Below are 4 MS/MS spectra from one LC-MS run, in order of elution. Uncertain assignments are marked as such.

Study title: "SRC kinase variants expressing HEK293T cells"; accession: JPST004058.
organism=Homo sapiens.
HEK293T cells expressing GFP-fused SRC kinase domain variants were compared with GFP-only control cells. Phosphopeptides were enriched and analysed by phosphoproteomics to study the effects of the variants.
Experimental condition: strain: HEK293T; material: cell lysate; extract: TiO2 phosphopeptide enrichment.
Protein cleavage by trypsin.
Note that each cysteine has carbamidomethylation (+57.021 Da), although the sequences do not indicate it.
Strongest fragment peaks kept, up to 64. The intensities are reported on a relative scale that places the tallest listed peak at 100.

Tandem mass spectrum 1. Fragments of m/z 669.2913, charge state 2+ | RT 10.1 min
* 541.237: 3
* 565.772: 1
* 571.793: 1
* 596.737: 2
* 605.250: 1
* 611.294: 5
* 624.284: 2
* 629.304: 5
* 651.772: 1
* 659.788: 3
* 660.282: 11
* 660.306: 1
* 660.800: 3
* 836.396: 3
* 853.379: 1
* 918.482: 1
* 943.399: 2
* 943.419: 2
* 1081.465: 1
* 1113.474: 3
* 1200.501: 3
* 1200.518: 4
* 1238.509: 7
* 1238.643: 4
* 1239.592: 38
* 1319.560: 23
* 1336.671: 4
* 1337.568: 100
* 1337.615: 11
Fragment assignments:
918.482: y8
1200.501: y10 +S[+79.9663]D
836.396: b8-H3PO4
660.282: parent-H2O²⁺
1337.568: parent
Matches: {"HS[+79.9663]DSIARSPCK": "uncertain, 50%", "HSDSIARS[+79.9663]PCK": "outside chance, 35%", "HSDS[+79.9663]IARSPCK": "outside chance, 5%"}
Same sequence; the site is what is uncertain.
From protein: Serine/arginine-rich splicing factor 12 (SRSF12, Q8WXF0); Organism: Homo sapiens; Neutral mass: 1336.568 Da

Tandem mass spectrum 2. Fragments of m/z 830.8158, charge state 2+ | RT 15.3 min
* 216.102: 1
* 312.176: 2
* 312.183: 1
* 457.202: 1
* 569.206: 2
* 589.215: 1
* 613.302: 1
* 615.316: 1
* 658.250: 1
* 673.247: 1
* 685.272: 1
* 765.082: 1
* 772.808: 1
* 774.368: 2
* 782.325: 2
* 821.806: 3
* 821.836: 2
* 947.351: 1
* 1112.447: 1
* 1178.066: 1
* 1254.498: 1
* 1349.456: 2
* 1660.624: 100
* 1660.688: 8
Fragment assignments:
312.176: y2 +HR
613.302: y5 +SVD
1112.447: y9
1349.456: b11
821.806: parent-H2O²⁺
1660.624: parent
Matches: {"Y[+79.9663]FSADHCSSVDHR": "favoured, 65%", "YFS[+79.9663]ADHCSSVDHR": "outside chance, 20%"}
Same sequence; the site is what is uncertain.
From protein: Zinc finger protein 318 (ZNF318, Q5VUA4); Organism: Homo sapiens; Neutral mass: 1659.617 Da

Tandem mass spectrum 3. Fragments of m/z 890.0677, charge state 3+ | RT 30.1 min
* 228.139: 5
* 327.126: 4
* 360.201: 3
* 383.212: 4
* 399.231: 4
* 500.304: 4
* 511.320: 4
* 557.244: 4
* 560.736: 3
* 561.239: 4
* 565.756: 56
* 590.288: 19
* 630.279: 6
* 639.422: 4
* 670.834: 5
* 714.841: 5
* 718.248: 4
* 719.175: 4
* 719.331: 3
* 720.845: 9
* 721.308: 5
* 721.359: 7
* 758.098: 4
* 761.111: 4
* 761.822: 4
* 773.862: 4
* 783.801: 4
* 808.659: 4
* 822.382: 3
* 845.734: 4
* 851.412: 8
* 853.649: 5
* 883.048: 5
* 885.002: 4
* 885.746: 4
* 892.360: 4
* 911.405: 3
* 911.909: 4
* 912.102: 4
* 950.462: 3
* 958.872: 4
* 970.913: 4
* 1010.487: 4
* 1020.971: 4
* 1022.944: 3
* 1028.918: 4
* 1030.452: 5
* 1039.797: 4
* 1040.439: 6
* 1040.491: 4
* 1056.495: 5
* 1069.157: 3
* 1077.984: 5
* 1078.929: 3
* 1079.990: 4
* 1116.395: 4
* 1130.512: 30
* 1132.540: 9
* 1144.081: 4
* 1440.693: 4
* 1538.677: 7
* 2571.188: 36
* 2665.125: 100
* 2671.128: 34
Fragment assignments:
360.201: y3 +GQR
590.288: y5 +TE
1130.512: y10
565.756: y10²⁺
1078.929: y20²⁺
399.231: b4
1538.677: b15
557.244: y10-NH3²⁺
783.801: y14-NH3²⁺
1440.693: b15-H3PO4
Matches: {"EGVILTNESAAS[+79.9663]TGQPDNDVTEGQR": "outside chance, 25%", "EGVILT[+79.9663]NESAASTGQPDNDVTEGQR": "outside chance, 15%", "EGVILTNES[+79.9663]AASTGQPDNDVTEGQR": "outside chance, 10%", "EGVILTNESAAST[+79.9663]GQPDNDVTEGQR": "outside chance, 10%"}
Same sequence; the site is what is uncertain.
Neutral mass: 2667.181 Da

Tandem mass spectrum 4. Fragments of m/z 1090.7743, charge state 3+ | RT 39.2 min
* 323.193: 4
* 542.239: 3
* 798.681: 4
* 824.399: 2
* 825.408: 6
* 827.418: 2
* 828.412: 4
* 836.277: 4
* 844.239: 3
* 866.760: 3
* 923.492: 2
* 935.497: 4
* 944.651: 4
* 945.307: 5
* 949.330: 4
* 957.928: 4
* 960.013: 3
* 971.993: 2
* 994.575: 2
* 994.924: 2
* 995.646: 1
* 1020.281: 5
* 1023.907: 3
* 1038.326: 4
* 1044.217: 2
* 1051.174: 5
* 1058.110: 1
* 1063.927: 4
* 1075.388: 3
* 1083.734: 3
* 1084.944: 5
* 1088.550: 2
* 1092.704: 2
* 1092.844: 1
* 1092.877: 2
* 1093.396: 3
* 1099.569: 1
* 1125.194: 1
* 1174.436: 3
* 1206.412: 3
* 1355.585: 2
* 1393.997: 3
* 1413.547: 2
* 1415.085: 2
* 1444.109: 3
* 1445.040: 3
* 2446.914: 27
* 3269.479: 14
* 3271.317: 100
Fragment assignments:
824.399: y6
923.492: y7 +V
1413.547: y24²⁺
542.239: b5
1174.436: b21²⁺
2446.914: b22 +V
1393.997: b24²⁺ +PY[+79.9663]
1058.110: parent-H3PO4³⁺
Matches: {"TDEVPAGGSRSEAEDEDDEDY[+79.9663]VPY[+79.9663]VPLR": "uncertain, 40%", "TDEVPAGGSRS[+79.9663]EAEDEDDEDYVPY[+79.9663]VPLR": "outside chance, 10%", "TDEVPAGGS[+79.9663]RSEAEDEDDEDYVPY[+79.9663]VPLR": "outside chance, 10%"}
Same sequence; the site is what is uncertain.
Neutral mass: 3269.301 Da